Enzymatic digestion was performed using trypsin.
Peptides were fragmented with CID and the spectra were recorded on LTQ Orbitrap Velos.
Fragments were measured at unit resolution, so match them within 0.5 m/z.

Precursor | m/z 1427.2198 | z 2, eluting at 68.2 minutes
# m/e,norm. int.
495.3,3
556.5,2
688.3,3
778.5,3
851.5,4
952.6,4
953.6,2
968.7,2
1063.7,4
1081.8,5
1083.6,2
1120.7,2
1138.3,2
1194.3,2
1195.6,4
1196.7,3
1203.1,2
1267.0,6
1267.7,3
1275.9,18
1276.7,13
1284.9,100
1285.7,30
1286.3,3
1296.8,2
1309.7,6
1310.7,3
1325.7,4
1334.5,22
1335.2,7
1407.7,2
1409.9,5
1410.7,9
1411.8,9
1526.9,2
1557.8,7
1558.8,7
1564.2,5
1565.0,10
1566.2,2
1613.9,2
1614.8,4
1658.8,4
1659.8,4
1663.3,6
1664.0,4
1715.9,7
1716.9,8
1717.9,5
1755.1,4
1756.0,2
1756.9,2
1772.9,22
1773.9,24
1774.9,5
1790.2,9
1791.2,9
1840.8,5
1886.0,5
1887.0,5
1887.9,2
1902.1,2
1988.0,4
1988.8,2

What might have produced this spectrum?
SVVPGQVISTLGGTFTNNETYDQQGLK (99%)

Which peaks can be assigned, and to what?
y5-NH3 556.5; y6 688.3; y7 851.5; y8 952.6; y8 iso1 953.6; b10 968.7; b11-H2O 1063.7; b11 1081.8; b12-H2O 1120.7; y10 1195.6; y10 iso1 1196.7; y24-H2O 2+ 1275.9; y24 2+ 1284.9; b14 1296.8; y11 1309.7; y11 iso1 1310.7; y25 2+ 1334.5; y12 1410.7; y12 iso1 1411.8; b16-H2O 1526.9; y13 1557.8; y13 iso1 1558.8; y14 1658.8; y14 iso1 1659.8; y15 1715.9; y15 iso1 1716.9; b18-H2O 1755.1; y16 1772.9; y16 iso1 1773.9; y17 1886.0; y17 iso1 1887.0; b19 1902.1